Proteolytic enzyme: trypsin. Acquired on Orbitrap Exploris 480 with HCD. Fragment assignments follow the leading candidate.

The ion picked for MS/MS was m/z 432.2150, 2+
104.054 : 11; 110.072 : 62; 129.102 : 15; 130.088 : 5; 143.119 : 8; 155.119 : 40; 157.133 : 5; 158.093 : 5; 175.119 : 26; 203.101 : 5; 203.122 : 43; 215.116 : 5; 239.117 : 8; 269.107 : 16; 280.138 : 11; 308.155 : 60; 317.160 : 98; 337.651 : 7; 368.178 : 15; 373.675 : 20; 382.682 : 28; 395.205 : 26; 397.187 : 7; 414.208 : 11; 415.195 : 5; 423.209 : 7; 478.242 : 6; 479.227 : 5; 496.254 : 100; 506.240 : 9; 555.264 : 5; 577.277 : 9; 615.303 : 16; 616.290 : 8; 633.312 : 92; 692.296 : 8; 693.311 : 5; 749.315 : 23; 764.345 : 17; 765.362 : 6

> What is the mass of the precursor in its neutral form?
First m/z − 1.00728, then × 2: 862.415 Da.

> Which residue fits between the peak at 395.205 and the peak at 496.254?
Gap 101.049: threonine (T), residue mass 101.048.

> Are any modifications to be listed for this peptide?
No.

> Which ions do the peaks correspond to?
175.119 → y1
395.205 → y3
496.254 → y4
633.312 → y5
317.160 → y5^2+
382.682 → y6^2+
368.178 → b3
158.093 → y1-17
215.116 → y2-17
478.242 → y4-18
479.227 → y4-17
615.303 → y5-18
616.290 → y5-17
308.155 → y5-18^2+
373.675 → y6-18^2+
203.122 → a2
423.209 → parent-18^2+
239.117 → int HT
269.107 → int MH
104.054 → Imm-M
110.072 → Imm-H

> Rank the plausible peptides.
VMHTYGR (99%)

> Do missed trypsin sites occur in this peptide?
No.

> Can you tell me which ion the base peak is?
The peak at m/z 496.254 is y4: the last 4 residues (TYGR), charge 1+.

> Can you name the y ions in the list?
y1, y3, y4, y5 and y6.